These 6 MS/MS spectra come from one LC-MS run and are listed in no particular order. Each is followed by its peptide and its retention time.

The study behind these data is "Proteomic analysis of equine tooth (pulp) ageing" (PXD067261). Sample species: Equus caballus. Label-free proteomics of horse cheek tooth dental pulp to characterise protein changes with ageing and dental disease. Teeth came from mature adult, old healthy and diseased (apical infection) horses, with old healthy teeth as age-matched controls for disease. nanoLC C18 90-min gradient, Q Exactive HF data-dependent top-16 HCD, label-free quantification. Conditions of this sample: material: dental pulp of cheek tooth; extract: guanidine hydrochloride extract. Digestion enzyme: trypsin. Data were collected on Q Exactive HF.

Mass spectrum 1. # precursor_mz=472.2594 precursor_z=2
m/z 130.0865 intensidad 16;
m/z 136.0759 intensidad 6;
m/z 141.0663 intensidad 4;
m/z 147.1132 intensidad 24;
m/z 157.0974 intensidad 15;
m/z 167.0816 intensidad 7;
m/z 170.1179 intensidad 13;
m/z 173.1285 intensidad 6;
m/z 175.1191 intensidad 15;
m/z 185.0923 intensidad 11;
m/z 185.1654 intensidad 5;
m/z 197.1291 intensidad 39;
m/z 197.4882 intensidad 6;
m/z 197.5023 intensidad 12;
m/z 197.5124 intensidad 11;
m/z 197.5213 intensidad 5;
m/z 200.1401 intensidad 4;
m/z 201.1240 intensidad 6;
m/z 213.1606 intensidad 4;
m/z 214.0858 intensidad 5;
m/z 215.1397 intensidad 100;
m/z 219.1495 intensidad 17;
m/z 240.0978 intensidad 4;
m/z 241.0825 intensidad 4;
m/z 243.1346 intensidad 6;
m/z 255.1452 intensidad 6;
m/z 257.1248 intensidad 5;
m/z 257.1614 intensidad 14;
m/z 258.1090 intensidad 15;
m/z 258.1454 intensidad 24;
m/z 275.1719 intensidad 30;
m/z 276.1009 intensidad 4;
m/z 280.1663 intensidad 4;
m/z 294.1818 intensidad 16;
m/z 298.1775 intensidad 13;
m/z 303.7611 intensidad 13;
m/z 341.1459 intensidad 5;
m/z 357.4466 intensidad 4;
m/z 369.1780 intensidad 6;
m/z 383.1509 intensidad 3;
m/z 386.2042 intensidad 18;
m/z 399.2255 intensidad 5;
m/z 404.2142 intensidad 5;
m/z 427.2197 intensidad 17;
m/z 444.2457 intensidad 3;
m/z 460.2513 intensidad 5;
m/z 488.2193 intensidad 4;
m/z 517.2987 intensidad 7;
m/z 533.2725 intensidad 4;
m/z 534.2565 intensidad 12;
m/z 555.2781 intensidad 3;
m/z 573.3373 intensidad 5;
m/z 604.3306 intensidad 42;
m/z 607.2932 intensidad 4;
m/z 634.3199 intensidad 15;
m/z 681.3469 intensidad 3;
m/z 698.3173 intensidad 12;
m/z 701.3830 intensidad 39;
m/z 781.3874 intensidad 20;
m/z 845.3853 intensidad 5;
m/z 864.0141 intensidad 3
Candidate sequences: {"ELPSLEQK": "99%"}
Annotation: {"y1-NH3": 130.0865, "y1": 147.1132, "int PS-CO": 157.0974, "int PS-H2O": 167.0816, "int SL-CO": 173.1285, "int PS": 185.0923, "int SL": 201.1240, "a2": 215.1397, "int EQ-H2O": 240.0978, "b2": 243.1346, "y2-H2O": 257.1614, "int EQ": 258.1090, "y2-NH3": 258.1454, "y2": 275.1719, "int LPS-H2O": 280.1663, "int LPS": 298.1775, "y3-H2O": 386.2042, "y7-NH3^2": 399.2255, "y3": 404.2142, "b4": 427.2197, "y4": 517.2987, "int PSLEQ": 555.2781, "y5": 604.3306, "y6": 701.3830}
tR = 33.4 min

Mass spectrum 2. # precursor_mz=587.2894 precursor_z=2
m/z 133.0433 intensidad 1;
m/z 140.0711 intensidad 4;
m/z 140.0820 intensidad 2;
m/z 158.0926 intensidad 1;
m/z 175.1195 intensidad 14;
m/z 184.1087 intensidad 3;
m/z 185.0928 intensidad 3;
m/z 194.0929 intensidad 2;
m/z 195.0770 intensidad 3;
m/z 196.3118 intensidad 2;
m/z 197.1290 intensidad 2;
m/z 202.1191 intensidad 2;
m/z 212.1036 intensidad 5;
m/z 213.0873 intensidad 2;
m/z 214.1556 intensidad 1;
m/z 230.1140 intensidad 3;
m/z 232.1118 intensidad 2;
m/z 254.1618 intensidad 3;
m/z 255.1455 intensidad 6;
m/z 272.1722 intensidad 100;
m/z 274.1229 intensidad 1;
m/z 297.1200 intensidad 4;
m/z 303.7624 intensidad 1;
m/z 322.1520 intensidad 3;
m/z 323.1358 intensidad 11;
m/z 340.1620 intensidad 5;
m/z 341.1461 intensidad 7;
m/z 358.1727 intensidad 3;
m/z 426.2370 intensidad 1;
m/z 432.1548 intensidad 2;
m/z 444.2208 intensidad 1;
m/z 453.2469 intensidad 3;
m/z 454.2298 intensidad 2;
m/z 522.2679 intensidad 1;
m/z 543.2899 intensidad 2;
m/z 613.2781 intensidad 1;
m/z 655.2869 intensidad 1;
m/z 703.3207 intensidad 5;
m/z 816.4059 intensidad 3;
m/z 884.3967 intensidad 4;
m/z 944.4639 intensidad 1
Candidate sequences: {"QTQIC(+57.02)VGDPR": "99%"}
Annotation: {"immonium C(cam)": 133.0433, "y1-NH3": 158.0926, "y1": 175.1195, "a2": 202.1191, "b2-H2O": 212.1036, "b2-NH3": 213.0873, "b2": 230.1140, "y2-H2O": 254.1618, "y2-NH3": 255.1455, "y2": 272.1722, "int IC(+57.02)": 274.1229, "b3-H2O": 340.1620, "b3-NH3": 341.1461, "b3": 358.1727, "int C(+57.02)VGD": 432.1548, "y4": 444.2208, "b4-H2O": 453.2469, "b4-NH3": 454.2298, "y5": 543.2899, "b5-H2O": 613.2781, "y6": 703.3207, "y7": 816.4059, "b8-H2O": 884.3967, "y8": 944.4639}
tR = 30.0 min

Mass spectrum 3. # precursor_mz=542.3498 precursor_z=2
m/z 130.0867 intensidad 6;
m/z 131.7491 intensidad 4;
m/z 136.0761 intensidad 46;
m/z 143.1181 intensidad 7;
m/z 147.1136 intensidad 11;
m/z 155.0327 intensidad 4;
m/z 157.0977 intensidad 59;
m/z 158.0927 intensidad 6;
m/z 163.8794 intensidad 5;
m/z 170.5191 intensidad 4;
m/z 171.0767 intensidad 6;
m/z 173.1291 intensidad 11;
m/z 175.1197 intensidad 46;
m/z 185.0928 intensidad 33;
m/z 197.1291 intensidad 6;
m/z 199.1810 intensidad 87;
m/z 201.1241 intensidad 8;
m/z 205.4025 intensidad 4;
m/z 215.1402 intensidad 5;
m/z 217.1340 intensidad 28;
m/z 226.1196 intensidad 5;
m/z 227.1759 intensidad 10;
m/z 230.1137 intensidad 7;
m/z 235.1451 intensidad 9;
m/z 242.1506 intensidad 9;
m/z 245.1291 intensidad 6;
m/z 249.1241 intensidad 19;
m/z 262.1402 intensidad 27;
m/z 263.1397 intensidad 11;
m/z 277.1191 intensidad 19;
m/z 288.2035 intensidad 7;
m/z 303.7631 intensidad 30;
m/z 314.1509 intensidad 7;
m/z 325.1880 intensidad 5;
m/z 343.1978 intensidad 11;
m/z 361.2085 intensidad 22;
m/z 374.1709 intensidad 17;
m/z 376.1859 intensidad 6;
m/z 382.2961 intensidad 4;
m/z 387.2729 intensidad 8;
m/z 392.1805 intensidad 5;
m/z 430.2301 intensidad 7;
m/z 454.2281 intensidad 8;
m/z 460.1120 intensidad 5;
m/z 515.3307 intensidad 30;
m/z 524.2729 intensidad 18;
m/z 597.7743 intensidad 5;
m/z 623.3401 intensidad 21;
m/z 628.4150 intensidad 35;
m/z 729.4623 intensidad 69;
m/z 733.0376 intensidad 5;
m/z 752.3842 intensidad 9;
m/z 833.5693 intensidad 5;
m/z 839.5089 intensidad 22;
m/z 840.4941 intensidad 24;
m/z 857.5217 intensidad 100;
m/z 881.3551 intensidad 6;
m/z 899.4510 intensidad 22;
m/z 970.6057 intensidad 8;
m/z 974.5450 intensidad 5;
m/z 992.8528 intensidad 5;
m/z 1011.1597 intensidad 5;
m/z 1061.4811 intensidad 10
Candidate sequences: {"IIQTLQVIR": "99%"}
Annotation: {"y1-NH3": 158.0927, "y1": 175.1197, "int TL-H2O": 197.1291, "a2": 199.1810, "int TL": 215.1402, "b2": 227.1759, "int QT": 230.1137, "int IQ": 242.1506, "y2": 288.2035, "int IQT-H2O": 325.1880, "int IQT": 343.1978, "y3": 387.2729, "y4": 515.3307, "y5": 628.4150, "y6": 729.4623, "y7-H2O": 839.5089, "y7-NH3": 840.4941, "y7": 857.5217, "y8": 970.6057}
Apparently also in the isolation window: SPFEVYVDK (2+), giving y1 147.1136, b2 185.0928, y2 262.1402, y3 361.2085, y4 524.2729, y5 623.3401, y6 752.3842, y7 899.4510
tR = 45.4 min

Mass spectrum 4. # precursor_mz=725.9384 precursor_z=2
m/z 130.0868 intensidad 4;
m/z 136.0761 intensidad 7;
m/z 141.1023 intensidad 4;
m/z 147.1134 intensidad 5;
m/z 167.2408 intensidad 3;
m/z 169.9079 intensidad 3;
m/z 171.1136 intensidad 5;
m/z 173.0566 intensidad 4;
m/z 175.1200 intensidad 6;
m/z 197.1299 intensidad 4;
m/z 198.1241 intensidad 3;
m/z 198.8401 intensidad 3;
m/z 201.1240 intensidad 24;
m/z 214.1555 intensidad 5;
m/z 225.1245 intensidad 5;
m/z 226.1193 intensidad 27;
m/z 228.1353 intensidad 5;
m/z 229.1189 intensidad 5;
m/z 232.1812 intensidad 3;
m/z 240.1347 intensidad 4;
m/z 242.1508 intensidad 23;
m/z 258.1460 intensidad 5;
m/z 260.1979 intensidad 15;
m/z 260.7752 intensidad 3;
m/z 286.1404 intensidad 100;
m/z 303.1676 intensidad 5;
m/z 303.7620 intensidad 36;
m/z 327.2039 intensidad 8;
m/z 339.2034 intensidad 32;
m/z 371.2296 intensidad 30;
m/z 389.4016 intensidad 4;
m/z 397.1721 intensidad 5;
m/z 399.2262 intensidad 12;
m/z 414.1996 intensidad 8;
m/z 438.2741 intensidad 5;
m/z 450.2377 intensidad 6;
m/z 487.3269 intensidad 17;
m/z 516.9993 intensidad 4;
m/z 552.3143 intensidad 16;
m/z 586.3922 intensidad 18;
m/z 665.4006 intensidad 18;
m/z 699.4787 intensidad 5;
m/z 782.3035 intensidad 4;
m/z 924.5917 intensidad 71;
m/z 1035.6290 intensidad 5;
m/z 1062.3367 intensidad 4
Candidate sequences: {"IGDLQPQIVNLLK": "99%"}
Annotation: {"y1-NH3": 130.0868, "y1": 147.1134, "b2": 171.1136, "int GD": 173.0566, "int QP-CO": 198.1241, "int DL-CO": 201.1240, "int LQ-CO": 214.1555, "int QP": 226.1193, "int NL": 228.1353, "int DL": 229.1189, "int LQ": 242.1508, "a3": 258.1460, "y2": 260.1979, "b3": 286.1404, "int IVN": 327.2039, "int LQP": 339.2034, "a4": 371.2296, "b4": 399.2262, "int GDLQ": 414.1996, "int PQIV": 438.2741, "y4": 487.3269, "int PQIVN": 552.3143, "y5": 586.3922, "int PQIVNL": 665.4006, "y6": 699.4787, "y8": 924.5917, "y9-NH3": 1035.6290}
tR = 65.7 min

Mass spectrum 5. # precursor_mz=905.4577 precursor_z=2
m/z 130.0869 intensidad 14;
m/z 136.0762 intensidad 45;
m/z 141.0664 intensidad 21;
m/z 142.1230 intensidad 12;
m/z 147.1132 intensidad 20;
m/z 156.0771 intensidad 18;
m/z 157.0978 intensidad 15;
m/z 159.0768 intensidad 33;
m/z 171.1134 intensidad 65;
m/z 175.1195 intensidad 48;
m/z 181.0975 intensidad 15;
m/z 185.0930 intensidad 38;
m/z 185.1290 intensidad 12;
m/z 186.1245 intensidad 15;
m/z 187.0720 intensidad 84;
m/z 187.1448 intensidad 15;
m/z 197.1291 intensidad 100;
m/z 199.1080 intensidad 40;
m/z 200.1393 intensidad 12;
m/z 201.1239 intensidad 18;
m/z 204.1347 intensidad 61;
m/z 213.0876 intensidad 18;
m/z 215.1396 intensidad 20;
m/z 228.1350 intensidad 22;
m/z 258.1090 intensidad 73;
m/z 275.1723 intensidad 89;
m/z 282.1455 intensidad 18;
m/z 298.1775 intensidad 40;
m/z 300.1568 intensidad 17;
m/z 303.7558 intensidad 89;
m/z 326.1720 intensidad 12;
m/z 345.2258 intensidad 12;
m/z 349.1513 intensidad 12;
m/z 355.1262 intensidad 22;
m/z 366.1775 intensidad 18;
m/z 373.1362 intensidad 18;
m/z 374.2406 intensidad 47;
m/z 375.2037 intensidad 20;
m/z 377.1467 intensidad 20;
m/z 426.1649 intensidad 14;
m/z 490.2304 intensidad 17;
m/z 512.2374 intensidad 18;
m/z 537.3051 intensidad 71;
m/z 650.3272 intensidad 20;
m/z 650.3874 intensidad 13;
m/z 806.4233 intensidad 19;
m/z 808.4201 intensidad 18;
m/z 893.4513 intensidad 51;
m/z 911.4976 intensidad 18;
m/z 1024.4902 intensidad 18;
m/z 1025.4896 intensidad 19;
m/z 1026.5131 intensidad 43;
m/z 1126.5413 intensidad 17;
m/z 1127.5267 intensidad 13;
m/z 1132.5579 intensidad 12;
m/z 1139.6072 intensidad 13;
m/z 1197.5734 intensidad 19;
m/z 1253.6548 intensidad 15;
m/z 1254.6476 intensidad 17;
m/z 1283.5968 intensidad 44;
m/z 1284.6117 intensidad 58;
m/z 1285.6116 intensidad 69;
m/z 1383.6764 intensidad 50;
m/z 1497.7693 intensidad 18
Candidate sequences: {"GEADALNLDGGFIYVAGK": "99%"}
Annotation: {"y1-NH3": 130.0869, "immonium Y": 136.0762, "y1": 147.1132, "a2": 159.0768, "y2-H2O": 186.1245, "b2": 187.0720, "y2": 204.1347, "int VAG": 228.1350, "b3": 258.1090, "y3": 275.1723, "int DAL": 300.1568, "b4-H2O": 355.1262, "b4": 373.1362, "y4": 374.2406, "int GGFI": 375.2037, "int DGGF": 377.1467, "b5-H2O": 426.1649, "y5": 537.3051, "y6": 650.3874, "y9": 911.4976, "y11": 1139.6072, "y12": 1253.6548, "y12 isotope": 1254.6476}
tR = 66.9 min

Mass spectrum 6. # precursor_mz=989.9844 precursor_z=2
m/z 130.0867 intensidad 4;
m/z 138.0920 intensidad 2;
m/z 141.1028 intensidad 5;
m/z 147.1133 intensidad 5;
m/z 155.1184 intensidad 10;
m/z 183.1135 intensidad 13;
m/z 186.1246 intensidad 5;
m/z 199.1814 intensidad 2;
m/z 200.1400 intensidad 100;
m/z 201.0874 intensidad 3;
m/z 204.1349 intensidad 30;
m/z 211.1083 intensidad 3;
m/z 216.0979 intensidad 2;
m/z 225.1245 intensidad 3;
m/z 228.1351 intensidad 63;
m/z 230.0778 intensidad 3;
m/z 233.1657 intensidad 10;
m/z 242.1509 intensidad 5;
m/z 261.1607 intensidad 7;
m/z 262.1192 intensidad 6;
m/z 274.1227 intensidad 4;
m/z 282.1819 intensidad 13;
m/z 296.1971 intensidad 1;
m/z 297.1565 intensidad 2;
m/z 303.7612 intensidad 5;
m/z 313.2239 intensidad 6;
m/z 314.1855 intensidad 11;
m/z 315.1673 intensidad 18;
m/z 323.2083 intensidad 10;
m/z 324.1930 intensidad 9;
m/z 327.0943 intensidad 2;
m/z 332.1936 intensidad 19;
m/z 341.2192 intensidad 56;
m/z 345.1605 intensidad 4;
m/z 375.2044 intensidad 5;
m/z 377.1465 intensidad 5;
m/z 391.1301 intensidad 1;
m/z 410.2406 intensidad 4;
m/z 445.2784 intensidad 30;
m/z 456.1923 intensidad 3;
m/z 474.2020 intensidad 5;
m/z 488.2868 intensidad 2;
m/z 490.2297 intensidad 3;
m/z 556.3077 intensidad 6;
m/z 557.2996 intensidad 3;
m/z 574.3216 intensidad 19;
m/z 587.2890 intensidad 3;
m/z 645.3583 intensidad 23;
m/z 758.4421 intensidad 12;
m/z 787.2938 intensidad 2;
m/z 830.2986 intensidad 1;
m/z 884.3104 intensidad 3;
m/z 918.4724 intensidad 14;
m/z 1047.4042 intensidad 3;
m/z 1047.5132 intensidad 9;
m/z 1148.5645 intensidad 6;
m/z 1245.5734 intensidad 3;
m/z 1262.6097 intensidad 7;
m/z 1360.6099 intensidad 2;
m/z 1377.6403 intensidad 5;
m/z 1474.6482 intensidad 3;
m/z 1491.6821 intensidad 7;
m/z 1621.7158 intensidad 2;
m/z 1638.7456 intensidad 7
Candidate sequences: {"NLLFNDNTEC(+57.02)LAELQGK": "99%"}
Annotation: {"y1-NH3": 130.0867, "y1": 147.1133, "y2-H2O": 186.1246, "a2": 200.1400, "int AE": 201.0874, "y2": 204.1349, "b2-NH3": 211.1083, "int NT": 216.0979, "b2": 228.1351, "int ND": 230.0778, "int LF-CO": 233.1657, "int LQ": 242.1509, "int LF": 261.1607, "int FN": 262.1192, "int C(+57.02)L": 274.1227, "a3": 313.2239, "y3-H2O": 314.1855, "y3-NH3": 315.1673, "b3-H2O": 323.2083, "b3-NH3": 324.1930, "y3": 332.1936, "b3": 341.2192, "int C(+57.02)LA": 345.1605, "int LFN": 375.2044, "int FND": 377.1465, "int TEC(+57.02)": 391.1301, "y4": 445.2784, "int EC(+57.02)LA": 474.2020, "b4": 488.2868, "int LFND": 490.2297, "y5-H2O": 556.3077, "y5-NH3": 557.2996, "y5": 574.3216, "y6": 645.3583, "y7": 758.4421, "y8": 918.4724, "y9": 1047.5132, "y10": 1148.5645, "y11-NH3": 1245.5734, "y11": 1262.6097, "y12-NH3": 1360.6099, "y12": 1377.6403, "y13-NH3": 1474.6482, "y13": 1491.6821, "y14-NH3": 1621.7158, "y14": 1638.7456}
tR = 62.6 min